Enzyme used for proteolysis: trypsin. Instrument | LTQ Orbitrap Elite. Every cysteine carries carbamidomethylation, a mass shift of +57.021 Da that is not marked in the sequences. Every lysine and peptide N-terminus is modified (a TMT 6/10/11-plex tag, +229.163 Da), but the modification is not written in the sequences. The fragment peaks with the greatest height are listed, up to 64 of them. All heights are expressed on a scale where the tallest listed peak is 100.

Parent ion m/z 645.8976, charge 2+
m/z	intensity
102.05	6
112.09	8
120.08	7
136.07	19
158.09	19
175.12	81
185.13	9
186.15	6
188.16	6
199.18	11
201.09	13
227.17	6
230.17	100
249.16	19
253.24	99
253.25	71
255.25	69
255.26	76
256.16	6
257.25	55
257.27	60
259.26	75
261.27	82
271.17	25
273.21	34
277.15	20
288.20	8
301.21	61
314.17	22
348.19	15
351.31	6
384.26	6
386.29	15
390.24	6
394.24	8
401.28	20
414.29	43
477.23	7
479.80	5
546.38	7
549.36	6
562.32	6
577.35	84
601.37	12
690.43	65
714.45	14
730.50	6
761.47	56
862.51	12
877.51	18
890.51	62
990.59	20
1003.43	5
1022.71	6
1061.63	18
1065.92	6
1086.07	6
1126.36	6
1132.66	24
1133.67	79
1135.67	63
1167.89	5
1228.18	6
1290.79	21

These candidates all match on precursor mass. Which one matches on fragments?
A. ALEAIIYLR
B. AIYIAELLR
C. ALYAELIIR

The answer is AIYIAELLR, option B. Matched ions (b and y): 6 for A, 13 for B and 10 for C.

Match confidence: 99%
Assignments: immonium E (102.05) | immonium R-NH3 (112.09) | immonium Y (136.07) | y1-NH3 (158.09) | y1 (175.12) | whole tag (230.17) | y2-NH3 (271.17) | a1 (273.21) | y2 (288.20) | b1 (301.21) | IAE internal (314.17) | YIA internal (348.19) | y3-NH3 (384.26) | a2 (386.29) | IYI internal (390.24) | y3 (401.28) | b2 (414.29) | YIAE internal (477.23) | a3 (549.36) | b3 (577.35) | y5 (601.37) | b4 (690.43) | y6 (714.45) | b5 (761.47) | a6 (862.51) | y7 (877.51) | b6 (890.51) | y8 (990.59) | precursor (1290.79)